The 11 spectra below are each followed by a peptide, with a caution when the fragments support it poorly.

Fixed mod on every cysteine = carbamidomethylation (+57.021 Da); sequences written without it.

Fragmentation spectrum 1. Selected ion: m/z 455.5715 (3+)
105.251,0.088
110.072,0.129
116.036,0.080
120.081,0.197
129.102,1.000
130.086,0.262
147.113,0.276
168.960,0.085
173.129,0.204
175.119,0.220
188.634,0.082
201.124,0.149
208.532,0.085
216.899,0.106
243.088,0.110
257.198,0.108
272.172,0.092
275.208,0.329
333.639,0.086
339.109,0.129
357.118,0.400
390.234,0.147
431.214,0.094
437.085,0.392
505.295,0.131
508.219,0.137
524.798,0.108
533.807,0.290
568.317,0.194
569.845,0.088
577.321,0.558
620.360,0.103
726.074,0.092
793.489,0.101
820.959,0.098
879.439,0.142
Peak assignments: no assignments
Plausible peptides: not identified

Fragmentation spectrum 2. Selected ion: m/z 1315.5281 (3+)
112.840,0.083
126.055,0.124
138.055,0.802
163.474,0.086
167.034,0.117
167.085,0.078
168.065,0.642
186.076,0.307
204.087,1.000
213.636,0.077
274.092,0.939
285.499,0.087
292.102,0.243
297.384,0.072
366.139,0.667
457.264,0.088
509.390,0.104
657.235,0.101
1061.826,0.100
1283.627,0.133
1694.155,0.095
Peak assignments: no assignments
Plausible peptides: not identified

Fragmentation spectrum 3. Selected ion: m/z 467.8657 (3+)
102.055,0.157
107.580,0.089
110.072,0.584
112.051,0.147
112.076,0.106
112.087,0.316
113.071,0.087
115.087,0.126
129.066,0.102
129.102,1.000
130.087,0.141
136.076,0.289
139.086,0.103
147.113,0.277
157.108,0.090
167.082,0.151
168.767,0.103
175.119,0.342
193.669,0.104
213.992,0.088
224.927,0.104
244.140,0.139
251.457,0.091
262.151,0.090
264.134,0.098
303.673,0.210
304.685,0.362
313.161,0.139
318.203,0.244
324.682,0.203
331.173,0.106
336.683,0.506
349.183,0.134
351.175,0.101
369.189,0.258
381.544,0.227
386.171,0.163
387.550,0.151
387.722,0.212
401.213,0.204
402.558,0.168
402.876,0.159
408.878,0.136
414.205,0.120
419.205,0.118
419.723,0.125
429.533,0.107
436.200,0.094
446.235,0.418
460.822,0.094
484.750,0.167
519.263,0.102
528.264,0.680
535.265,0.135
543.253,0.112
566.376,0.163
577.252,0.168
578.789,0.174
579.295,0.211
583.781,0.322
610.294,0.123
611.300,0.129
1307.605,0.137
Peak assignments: 175.12 (y1 +R), 262.15 (y2 +S), 349.18 (y3 +S), 446.24 (y4 +P), 577.25 (y10++), 157.11 (y1-H2O), 244.14 (y2-H2O), 331.17 (y3-H2O), 484.75 (y9-H3PO4++), 528.26 (y10-H3PO4++), 578.79 (y11-H3PO4++), 102.06 (Imm-E), 112.09 (Imm-R-NH3), 579.30 (y11-H3PO4++ isotope)
Plausible peptides: {"M[Oxidation]TSERAPS[Phospho]PSSR": "98%"}
Cleavages seen: 5 of 11; Organism: Homo sapiens; Residues the ladder does not order: M1-T2, S3-S8

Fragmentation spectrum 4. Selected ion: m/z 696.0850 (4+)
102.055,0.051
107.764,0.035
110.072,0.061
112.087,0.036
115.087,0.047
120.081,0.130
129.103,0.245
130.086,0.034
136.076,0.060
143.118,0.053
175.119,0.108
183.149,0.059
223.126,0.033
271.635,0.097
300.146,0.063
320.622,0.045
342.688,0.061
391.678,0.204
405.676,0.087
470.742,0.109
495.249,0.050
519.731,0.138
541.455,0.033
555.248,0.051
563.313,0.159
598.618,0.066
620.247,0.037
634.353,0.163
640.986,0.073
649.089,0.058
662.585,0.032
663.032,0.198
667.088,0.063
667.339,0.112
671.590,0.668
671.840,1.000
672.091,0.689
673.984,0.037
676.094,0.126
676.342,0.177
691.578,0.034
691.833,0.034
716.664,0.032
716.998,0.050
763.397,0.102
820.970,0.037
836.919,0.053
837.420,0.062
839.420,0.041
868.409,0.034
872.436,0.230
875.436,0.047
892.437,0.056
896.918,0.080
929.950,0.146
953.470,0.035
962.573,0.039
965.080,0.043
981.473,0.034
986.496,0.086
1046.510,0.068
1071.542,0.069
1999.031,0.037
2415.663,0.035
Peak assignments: 175.12 (y1 +R), 563.31 (y5), 634.35 (y6 +A), 763.40 (y7 +E), 892.44 (y8 +E), 495.25 (y9++ +P), 1046.51 (y10 +G), 836.92 (y15++), 872.44 (y16++ +A), 929.95 (y17++ +D), 986.50 (y18++ +L), 1071.54 (y20++ +GL), 320.62 (b4++), 405.68 (b6++ +GL), 519.73 (b8++ +LD), 555.25 (b9++ +A), 868.41 (b14++), 896.92 (b15++ +G), 716.66 (b18+++ +PEE), 271.64 (b4-H3PO4++), 300.15 (b5-H3PO4++), 470.74 (b8-H3PO4++), 671.59 (precursor-H3PO4++++), 691.58 (precursor-H2O++++), 691.83 (precursor-NH3++++), 102.06 (Imm-E), 112.09 (Imm-R-NH3), 120.08 (Imm-F), 671.84 (precursor-H3PO4++++ isotope), 672.09 (precursor-H3PO4++++ 2nd isotope), 717.00 (b18+++ isotope), 837.42 (y15++ isotope)
Plausible peptides: {"RRCS[Phospho]GLLDAPRFPEGPEEASSTLR": "99%"}
Cleavages seen: 12 of 23; Organism: Homo sapiens; Residues the ladder does not order: R1-S4, G5-L6, P10-E14, S20-L23

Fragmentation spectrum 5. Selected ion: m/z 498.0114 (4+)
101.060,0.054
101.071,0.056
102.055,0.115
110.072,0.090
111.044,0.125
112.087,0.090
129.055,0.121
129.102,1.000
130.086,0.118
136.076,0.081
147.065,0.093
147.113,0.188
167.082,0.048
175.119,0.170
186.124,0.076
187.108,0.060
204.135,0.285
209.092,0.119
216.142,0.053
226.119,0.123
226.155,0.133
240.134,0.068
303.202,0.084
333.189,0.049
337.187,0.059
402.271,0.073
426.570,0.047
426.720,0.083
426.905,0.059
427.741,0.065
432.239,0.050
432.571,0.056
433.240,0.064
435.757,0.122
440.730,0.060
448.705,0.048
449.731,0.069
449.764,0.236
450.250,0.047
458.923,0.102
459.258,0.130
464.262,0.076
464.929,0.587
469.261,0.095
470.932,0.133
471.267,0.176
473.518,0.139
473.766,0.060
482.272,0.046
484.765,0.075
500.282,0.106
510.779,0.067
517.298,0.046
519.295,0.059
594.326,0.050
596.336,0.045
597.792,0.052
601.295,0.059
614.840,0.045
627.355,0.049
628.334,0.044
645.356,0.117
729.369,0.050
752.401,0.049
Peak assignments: no assignments
Plausible peptides: unknown

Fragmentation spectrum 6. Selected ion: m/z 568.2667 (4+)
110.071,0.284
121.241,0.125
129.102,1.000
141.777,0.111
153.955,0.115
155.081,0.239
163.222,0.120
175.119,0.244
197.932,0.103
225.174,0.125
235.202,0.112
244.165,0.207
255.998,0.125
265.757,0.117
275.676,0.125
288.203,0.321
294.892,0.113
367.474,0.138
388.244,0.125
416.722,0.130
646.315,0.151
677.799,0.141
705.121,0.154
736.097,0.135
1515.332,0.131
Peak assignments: no assignments
Plausible peptides: no reliable match

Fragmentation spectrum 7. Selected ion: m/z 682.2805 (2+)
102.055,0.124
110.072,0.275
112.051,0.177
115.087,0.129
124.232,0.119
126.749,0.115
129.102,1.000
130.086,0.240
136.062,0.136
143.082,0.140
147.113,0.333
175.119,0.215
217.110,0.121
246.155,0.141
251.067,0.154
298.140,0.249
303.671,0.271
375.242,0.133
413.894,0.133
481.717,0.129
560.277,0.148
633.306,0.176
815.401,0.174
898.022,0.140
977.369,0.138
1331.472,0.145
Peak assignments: no assignments
Plausible peptides: unidentified

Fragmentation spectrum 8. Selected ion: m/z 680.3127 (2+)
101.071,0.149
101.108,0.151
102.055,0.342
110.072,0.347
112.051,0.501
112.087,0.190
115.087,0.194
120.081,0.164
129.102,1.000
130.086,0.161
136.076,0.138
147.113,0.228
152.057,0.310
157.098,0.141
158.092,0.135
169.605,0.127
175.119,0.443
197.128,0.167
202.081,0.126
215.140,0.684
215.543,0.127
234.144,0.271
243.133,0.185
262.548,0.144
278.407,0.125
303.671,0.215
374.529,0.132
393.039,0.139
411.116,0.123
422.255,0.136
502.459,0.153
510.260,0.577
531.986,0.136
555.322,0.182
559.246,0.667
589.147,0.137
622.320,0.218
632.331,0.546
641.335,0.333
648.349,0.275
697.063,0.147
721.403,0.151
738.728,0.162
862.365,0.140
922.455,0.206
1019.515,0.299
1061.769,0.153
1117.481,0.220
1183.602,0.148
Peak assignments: no assignments
Plausible peptides: no reliable match

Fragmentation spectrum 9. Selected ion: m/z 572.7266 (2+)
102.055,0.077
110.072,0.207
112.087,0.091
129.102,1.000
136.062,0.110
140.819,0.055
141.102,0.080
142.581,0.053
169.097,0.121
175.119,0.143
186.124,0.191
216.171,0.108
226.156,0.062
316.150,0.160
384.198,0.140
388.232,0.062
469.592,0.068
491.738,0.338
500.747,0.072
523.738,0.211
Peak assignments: no assignments
Plausible peptides: none found

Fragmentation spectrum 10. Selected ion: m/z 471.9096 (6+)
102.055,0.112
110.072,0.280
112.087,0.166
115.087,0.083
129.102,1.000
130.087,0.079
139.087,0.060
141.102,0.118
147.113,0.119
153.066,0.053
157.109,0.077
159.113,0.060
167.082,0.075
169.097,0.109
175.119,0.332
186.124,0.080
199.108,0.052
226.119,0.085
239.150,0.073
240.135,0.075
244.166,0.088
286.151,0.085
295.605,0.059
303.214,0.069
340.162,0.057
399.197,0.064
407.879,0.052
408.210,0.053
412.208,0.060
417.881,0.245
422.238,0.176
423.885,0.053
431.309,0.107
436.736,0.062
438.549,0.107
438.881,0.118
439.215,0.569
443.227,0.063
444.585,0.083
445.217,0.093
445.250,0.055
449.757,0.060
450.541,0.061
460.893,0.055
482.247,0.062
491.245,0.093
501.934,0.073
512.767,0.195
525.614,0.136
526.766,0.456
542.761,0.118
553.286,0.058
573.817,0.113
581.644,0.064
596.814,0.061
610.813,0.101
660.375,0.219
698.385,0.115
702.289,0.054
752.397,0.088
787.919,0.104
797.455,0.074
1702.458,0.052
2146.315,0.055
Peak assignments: no assignments
Plausible peptides: none found

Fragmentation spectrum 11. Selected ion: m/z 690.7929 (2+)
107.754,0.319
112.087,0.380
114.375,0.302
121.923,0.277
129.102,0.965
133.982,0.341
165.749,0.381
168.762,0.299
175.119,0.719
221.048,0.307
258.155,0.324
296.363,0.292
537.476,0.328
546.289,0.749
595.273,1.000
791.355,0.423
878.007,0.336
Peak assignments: no assignments
Plausible peptides: no confident match

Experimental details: Sample species: Homo sapiens. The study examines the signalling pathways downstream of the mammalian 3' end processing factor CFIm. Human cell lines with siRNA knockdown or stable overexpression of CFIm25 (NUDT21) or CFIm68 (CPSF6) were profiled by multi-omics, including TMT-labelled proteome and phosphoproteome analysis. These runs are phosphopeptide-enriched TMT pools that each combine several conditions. Instrument = Q Exactive HF.